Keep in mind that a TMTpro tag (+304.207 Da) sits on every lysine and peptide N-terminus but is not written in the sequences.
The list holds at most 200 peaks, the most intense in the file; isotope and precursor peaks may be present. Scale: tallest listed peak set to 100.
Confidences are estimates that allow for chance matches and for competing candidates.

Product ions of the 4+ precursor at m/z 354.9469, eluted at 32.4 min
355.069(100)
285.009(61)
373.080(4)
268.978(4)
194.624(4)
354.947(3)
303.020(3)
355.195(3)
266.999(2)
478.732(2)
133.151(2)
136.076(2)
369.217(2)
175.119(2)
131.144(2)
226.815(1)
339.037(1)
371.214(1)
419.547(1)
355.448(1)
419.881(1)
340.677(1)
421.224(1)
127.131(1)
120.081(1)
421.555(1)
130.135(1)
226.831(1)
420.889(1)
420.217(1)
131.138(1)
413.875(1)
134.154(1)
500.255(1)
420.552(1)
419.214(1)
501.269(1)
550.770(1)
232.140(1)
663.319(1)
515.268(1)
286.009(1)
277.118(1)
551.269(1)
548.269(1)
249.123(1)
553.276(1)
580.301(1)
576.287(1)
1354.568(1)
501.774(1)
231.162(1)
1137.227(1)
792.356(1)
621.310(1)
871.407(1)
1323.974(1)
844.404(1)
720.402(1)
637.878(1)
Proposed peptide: RFEYEGRR
Posterior probability: 99%
Modified residues: only the fixed ones
Molecular formula: C56[13C]7H98N18[15N]2O17
Monoisotopic mass: 1415.7594 Da
Intensity explained: 14%
Bond coverage: 4 of 7
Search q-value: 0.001
From protein: Acyl-coenzyme A dehydrogenase (Bd2174, Q6ML47)
Species: Bdellovibrio bacteriovorus
Interpreted peaks:
- 194.624: y3++
- 354.947: precursor++++
- 355.195: precursor++++ M+1
- 478.732: y7++
- 133.151: reporter
- 136.076: immonium Y
- 369.217: b3++
- 175.119: y1
- 131.144: reporter
- 371.214: y3-NH3
- 355.448: precursor++++ M+2
- 340.677: y5++
- 127.131: reporter
- 120.081: immonium F
- 130.135: reporter
- 131.138: reporter
- 134.154: reporter
- 500.255: y4-NH3
- 663.319: y5-NH3
- 515.268: b5++
- 231.162: b1++
- 792.356: y6-NH3
- 720.402: b3-NH3

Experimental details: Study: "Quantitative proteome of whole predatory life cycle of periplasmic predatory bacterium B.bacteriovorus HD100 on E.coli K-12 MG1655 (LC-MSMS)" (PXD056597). Sample source (organism): Bdellovibrio bacteriovorus HD100. Experimental condition: strain: HD100 and K-12 MG1655; material: cell pellet; genotype: wild type; medium: Ca/HEPES buffer. Protein cleavage by trypsin. Mass spectrometer: Orbitrap Fusion Lumos.